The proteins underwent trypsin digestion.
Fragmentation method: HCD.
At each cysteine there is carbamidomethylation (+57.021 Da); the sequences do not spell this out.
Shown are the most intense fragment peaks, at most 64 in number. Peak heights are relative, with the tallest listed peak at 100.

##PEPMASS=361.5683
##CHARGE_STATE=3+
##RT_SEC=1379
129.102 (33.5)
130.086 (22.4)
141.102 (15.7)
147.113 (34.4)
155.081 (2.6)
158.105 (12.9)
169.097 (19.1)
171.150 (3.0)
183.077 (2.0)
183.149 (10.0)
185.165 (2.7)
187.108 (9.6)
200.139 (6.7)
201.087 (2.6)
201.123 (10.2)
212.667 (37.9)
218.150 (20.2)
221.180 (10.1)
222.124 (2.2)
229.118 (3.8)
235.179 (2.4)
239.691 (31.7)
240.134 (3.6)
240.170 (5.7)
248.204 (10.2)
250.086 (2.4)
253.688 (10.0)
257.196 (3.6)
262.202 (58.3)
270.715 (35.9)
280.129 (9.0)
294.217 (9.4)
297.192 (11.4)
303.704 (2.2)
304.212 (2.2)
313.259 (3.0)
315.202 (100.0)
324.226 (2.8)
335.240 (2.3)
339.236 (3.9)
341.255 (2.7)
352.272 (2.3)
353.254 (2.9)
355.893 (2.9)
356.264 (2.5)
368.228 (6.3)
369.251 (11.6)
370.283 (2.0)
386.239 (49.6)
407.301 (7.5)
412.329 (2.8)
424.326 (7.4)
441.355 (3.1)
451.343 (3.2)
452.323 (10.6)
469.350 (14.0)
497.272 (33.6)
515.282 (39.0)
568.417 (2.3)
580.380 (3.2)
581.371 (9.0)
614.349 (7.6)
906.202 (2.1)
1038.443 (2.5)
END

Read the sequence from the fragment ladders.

The precursor at m/z 361.5683 with charge 3+ has a neutral mass of 1081.683 Da.

y fragments, read from the C-terminus, starting with one water and one proton (19.018):
y1 147.113: +128.095 = K
y2 218.150: +71.037 = A
y3 315.202: +97.052 = P
y4 386.239: +71.037 = A
y5 515.282: +129.043 = E
y6 614.349: +99.067 = V
MH+ exceeds the last y ion by 468.34, corresponding to an unresolved gap

b series, N-terminal residue first, counted from a proton (1.007):
b2 257.196: +256.189 = possibly K + K
b3 370.283: +113.087 = L/I
b4 469.350: +99.067 = V
b5 568.417: +99.067 = V

Sequence with mass gaps: (256.189 Da)LVVEAPAK. I and L are not distinguished.

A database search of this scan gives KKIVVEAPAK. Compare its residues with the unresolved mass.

Gap 256.189 -> KK (256.190)
Calculated mass 1081.686 Da; observed 1081.683 Da.

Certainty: firm, 99%
Peaks accounted for: y3 at 315.202 | y4 at 386.239 | y5 at 515.282 | y1 at 147.113 | y5-H2O at 497.272 | b2++ at 129.102 | y1-NH3 at 130.086 | y2 at 218.150 | int(AP) at 169.097 | int(AP-CO) at 141.102 | b4 at 469.350 | y3++ at 158.105 | y3-H2O at 297.192 | b4-NH3 at 452.323 | y2-NH3 at 201.123 | y6 at 614.349 | y2-H2O at 200.139 | y4-H2O at 368.228 | b2-NH3 at 240.170 | int(VE) at 229.118 | b2 at 257.196 | int(APA) at 240.134 | b4-H2O at 451.343 | a4 at 441.355 | b3-NH3 at 353.254 | prec-NH3+++ at 355.893 | int(KIV) at 341.255 | int(EA) at 201.087 | b4++ at 235.179 | b5 at 568.417 | b3-H2O at 352.272 | int(EA-H2O) at 183.077 | b3 at 370.283